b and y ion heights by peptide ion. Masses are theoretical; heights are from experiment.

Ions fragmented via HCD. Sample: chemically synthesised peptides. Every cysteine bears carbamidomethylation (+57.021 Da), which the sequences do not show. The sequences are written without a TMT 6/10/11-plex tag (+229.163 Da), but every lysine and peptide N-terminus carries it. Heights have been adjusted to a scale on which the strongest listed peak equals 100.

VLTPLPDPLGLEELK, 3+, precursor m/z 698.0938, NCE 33
329.24 6 b1
376.28 57 y1
442.32 11 b2
489.36 49 y2
543.37 43 b3
564.35 28 y8^2
618.40 45 y3
670.39 6 y10^2
747.45 52 y4
753.51 100 b5
860.53 16 y5
917.55 51 y6
965.59 69 b7
1030.63 7 y7
1127.69 9 y8
1175.72 6 b9
1232.75 8 b10
1242.71 3 y9

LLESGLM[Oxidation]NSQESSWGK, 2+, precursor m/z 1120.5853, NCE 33
343.25 100 b1
376.28 59 y1
433.30 95 y2
456.34 74 b2
585.38 96 b3
619.38 44 y3
672.41 33 b4
706.41 32 y4
729.43 34 b5
793.44 48 y5
842.52 39 b6
922.48 19 y6
989.55 9 b7
1050.54 11 y7
1103.60 7 b8
1137.57 13 y8
1190.63 3 b9
1251.62 15 y9
1318.69 3 b10
1398.65 3 y10
1447.73 6 b11
1568.76 2 y12

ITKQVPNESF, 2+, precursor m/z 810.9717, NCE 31
166.09 2 y1
253.12 2 y2
343.25 12 b1
444.30 4 b2
496.20 2 y4
514.85 100 b5^2
563.37 3 b6^2
593.26 48 y5
620.39 32 b7^2
684.92 99 b8^2
692.33 4 y6
728.43 55 b9^2
801.56 7 b3
929.62 42 b4
1028.69 79 b5
1177.64 5 y8
1239.78 3 b7
1278.69 19 y9
1368.83 2 b8

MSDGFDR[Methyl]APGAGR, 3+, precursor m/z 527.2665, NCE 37
175.12 26 y1
229.13 18 y5^2
232.14 3 y2
264.65 3 y6^2
303.18 3 y3
349.71 63 y7^2
360.20 10 y4
361.21 10 b1
407.22 2 y8^2
448.24 4 b2
457.25 63 y5
480.75 2 y9^2
509.26 100 y10^2
528.29 33 y6
562.27 10 b8^2
563.27 47 b3
566.78 3 y11^2
610.29 12 y12^2
610.80 8 b9^2
620.29 18 b4
639.31 16 b10^2
674.83 13 b11^2
698.41 2 y7
703.34 22 b12^2
767.36 9 b5
882.39 21 b6

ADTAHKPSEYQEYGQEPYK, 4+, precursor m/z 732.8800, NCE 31
270.17 4 y2^2
318.70 40 y3^2
363.19 2 b5^2
376.28 22 y1
416.23 5 b2
465.93 3 b9^3
517.28 1 b3
520.28 3 b10^3
539.34 18 y2
541.82 33 b6^2
562.97 10 b11^3
588.32 4 b4
605.98 30 b12^3
633.86 1 b8^2
636.39 100 y3
660.34 11 b13^3
679.34 11 b14^3
698.39 7 b9^2
722.03 15 b15^3
725.38 3 b5
765.04 15 b16^3
779.92 7 b10^2
843.95 10 b11^2
893.49 2 y5
908.47 21 b12^2
950.51 7 y6
990.00 8 b13^2
1018.51 10 b14^2
1082.54 5 b15^2
1113.58 2 y7
1147.06 7 b16^2

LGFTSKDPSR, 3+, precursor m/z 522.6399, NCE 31
175.12 7 y1
343.25 2 b1
359.20 56 y3
546.84 2 b6^2
547.34 2 b3
604.36 100 b7^2
612.33 3 y9^2
696.40 4 b9^2

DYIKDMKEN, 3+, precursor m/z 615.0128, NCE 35
133.06 13 y1
345.20 81 b1
489.80 13 b4^2
508.26 20 b2
547.32 100 b5^2
611.85 12 y6^2
612.84 10 b6^2
619.36 10 y3
621.34 23 b3
668.39 11 y7^2
749.92 34 y8^2
750.40 59 y4
865.43 10 y5
1093.63 5 b5

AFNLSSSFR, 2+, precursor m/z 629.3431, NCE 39
175.12 100 y1
301.21 75 b1
322.19 12 y2
409.22 10 y3
448.28 21 b2
562.32 72 b3
583.28 10 y5
675.40 34 b4
696.37 16 y6
810.41 19 y7
849.47 21 b6
936.50 28 b7
957.48 33 y8

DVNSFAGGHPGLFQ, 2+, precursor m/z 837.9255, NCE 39
147.08 26 y1
294.14 41 y2
345.20 51 b1
442.22 2 y9^2
444.27 19 b2
464.25 2 y4
557.78 40 b9^2
558.31 32 b3
561.30 36 y5
606.30 8 b10^2
634.81 30 b11^2
645.34 43 b4
691.36 9 b12^2
764.89 2 b13^2
792.41 37 b5
863.45 32 b6
883.44 2 y9
920.47 43 b7
977.49 100 b8
1114.55 17 b9

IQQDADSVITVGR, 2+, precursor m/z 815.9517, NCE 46
175.12 98 y1
232.14 37 y2
331.21 28 y3
343.25 100 b1
432.26 27 y4
471.31 72 b2
545.34 14 y5
599.37 21 b3
644.41 8 y6
714.40 70 b4
731.44 62 y7
785.44 14 b5
846.47 5 y8
900.46 61 b6
917.51 18 y9
987.49 34 b7
1032.53 2 y10
1086.56 6 b8
1160.59 1 y11
1288.65 1 y12

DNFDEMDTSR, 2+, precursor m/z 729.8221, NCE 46
175.12 100 y1
262.15 21 y2
345.20 69 b1
363.20 91 y3
459.24 46 b2
478.23 7 y4
606.31 21 b3
609.27 12 y5
721.34 89 b4
738.31 20 y6
850.38 30 b5
853.34 4 y7
981.42 3 b6
1000.40 2 y8
1096.45 6 b7
1114.45 5 y9

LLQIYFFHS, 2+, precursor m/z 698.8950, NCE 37
243.11 45 y2
343.25 16 b1
390.18 5 y3
456.34 22 b2
537.25 2 y4
584.40 85 b3
697.48 100 b4
700.31 3 y5
860.54 97 b5
1007.61 58 b6
1154.68 17 b7

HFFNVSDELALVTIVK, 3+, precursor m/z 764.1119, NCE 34
367.23 3 b1
376.28 32 y1
388.21 6 b4^2
437.74 8 b5^2
475.34 68 y2
481.26 5 b6^2
514.30 2 b2
538.77 25 b7^2
588.43 21 y3
603.29 100 b8^2
659.84 51 b9^2
661.37 4 b3
689.48 48 y4
695.35 54 b10^2
751.90 7 b11^2
775.41 5 b4
788.54 19 y5
874.48 9 b5
901.63 6 y6
961.51 4 b6
972.67 3 y7
1076.54 3 b7
1205.58 8 b8
1318.66 4 b9
1389.70 8 b10